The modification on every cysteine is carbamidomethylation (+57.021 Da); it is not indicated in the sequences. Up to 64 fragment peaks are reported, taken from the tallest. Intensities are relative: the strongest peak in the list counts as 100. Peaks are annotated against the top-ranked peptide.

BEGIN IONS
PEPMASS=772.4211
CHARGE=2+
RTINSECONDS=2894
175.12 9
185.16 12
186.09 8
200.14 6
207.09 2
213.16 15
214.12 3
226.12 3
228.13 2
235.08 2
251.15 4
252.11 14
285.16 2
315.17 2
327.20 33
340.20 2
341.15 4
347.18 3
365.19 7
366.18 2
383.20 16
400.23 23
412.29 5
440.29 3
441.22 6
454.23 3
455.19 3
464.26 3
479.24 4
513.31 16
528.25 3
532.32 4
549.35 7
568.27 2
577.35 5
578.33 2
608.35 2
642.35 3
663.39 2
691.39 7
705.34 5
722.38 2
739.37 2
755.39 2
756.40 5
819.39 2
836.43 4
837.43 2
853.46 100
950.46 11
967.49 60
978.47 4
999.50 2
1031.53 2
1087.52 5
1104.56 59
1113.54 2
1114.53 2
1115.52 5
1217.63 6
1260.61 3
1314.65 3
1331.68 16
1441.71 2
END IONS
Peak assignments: 175.12 -> y1, 400.23 -> y3, 513.31 -> y4, 642.35 -> y5, 756.40 -> y6, 853.46 -> y7, 967.49 -> y8, 1104.56 -> y9, 1217.63 -> y10, 1331.68 -> y11, 213.16 -> b2, 327.20 -> b3, 440.29 -> b4, 577.35 -> b5, 691.39 -> b6, 1031.53 -> b9, 383.20 -> y3-NH3, 739.37 -> y6-NH3, 836.43 -> y7-NH3, 950.46 -> y8-NH3, 1087.52 -> y9-NH3, 1314.65 -> y11-NH3, 185.16 -> a2, 412.29 -> a4, 549.35 -> a5, 663.39 -> a6, 200.14 -> int NI-CO, 214.12 -> int VN, 226.12 -> int PQ, 228.13 -> int NI, 251.15 -> int IH, 252.11 -> int HN, 341.15 -> int PNE, 365.19 -> int NIH, 454.23 -> int PNEI, 455.19 -> int NPNE, 464.26 -> int VNIH, 479.24 -> int NIHN
Likeliest peptide: IVNIHNPNEIPQR
Conf.: 0.99
Modifications: none; Elemental formula: C67H110N22O20; Monoisotopic mass: 1542.8267 Da; Precursor mass error: +0.6 ppm; Matched intensity: 87%; Observed mass: 1542.828 Da
Probably co-isolated: GQVFNYNNPNHLK, 2+, precursor 772.88. Ions: 186.09 -> b2, 285.16 -> b3, 608.35 -> y5, 999.50 -> y8, 1113.54 -> y9, 1260.61 -> y10

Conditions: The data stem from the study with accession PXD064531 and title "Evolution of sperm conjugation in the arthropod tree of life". Conditions of this sample: organism: Cuerna striata; material: spermatostyles (pooled from several males); extract: SDS-PAGE gel slice, in-gel tryptic digest; fraction: gel slice 3. The peptides come from proteins digested with trypsin. The data come from Orbitrap Fusion Lumos.